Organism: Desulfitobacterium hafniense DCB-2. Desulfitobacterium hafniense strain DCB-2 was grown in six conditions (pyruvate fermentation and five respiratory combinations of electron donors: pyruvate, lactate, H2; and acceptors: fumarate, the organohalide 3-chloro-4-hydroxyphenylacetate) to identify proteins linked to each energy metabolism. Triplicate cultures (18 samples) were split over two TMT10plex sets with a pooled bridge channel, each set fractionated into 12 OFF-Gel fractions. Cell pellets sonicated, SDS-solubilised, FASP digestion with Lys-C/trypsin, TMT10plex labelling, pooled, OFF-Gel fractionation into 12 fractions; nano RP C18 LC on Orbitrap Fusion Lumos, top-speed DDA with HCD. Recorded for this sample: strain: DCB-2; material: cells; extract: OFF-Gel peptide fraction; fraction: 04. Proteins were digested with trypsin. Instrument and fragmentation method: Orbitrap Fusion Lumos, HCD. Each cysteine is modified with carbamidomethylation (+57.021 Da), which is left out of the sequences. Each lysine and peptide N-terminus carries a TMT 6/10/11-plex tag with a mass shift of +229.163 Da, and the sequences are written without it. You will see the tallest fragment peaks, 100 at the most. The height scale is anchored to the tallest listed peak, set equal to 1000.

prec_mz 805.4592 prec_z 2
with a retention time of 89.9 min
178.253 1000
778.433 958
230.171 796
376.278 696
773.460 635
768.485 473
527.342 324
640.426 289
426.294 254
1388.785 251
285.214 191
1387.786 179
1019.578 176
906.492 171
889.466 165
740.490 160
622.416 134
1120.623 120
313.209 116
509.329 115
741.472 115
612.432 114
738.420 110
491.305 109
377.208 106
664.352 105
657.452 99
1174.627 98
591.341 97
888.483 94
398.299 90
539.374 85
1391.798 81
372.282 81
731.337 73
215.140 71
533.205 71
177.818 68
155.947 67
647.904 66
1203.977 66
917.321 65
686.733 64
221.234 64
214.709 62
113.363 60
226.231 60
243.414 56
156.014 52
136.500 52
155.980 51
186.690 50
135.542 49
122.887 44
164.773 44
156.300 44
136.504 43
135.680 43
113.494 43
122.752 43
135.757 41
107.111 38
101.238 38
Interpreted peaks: intact tag (230.171), y1 (376.278), b1 (377.208), b2-64 (426.294), y2 (491.305), b3-64 (527.342), b3 (591.341), b4-64 (640.426), y3-17 (664.352), b5-64 (768.485), precursor-64(2+) (773.460), y4 (778.433), y5-18 (888.483), y5-17 (889.466), y5 (906.492), y6 (1019.578), y7 (1120.623)
Possible sequences:
1. M(+15.99)LTIQPW(+3.99)DK (confidence 90%)
Mods: oxidation on M1 and oxidation to kynurenine on W7; Molecular formula: C67[13C]8H122N14[15N]2O20S; Calculated mass: 1608.8951 Da; Explained intensity: 55%; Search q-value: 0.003; Organism: Desulfitobacterium hafniense; Neutral mass: 1608.904 Da